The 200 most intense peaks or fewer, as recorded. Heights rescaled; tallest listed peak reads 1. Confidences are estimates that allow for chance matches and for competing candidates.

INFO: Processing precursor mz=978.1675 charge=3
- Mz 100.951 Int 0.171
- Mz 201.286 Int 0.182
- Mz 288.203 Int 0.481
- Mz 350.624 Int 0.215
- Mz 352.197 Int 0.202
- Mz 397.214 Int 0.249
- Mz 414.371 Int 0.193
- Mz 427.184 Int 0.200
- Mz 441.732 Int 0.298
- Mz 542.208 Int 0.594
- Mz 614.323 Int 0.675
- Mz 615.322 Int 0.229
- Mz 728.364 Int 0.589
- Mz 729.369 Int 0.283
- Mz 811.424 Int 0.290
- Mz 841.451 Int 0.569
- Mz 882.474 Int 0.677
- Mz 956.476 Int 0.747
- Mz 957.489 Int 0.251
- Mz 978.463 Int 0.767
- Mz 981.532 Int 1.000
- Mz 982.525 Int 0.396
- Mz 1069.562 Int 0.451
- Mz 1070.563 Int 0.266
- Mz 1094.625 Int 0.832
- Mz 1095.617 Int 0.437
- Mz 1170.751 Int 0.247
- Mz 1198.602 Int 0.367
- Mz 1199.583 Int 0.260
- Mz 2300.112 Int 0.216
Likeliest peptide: IHTSTATVAVLPEAEDVEIDINPNDLR [fairly high, 90%]
Formula: C126H206N34O46
Calculated mass: 2931.4825 Da
Bonds covered: 12 of 26
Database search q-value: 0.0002
From protein: Peptide chain release factor 1 (prfA, A0A4P9CC54)
Location: 196-222
Neutral mass: 2931.481 Da
Residues the ladder does not order: I1-T3, S4-V8, P12-V17, P23-D25, L26-R27
Ions assigned:
288.203 → y2+
352.197 → b3+
397.214 → b8-H2O++
441.732 → b9++
542.208 → int PEAED
614.323 → y5+
615.322 → y5+ isotope
728.364 → y6+
729.369 → y6+ isotope
811.424 → b8+
841.451 → y7+
882.474 → b9+
956.476 → y8+
981.532 → b10+
1069.562 → y9+
1070.563 → y9+ isotope
1094.625 → b11+
1198.602 → y10+

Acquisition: Organism(s): Eubacterium maltosivorans. Recorded for this sample: material: cells; medium: basal medium with 2.5 g/L peptone and 2.5 g/L yeast extract; time: late exponential phase. The peptides result from digestion with trypsin. Instrument: Orbitrap Exploris 480, HCD.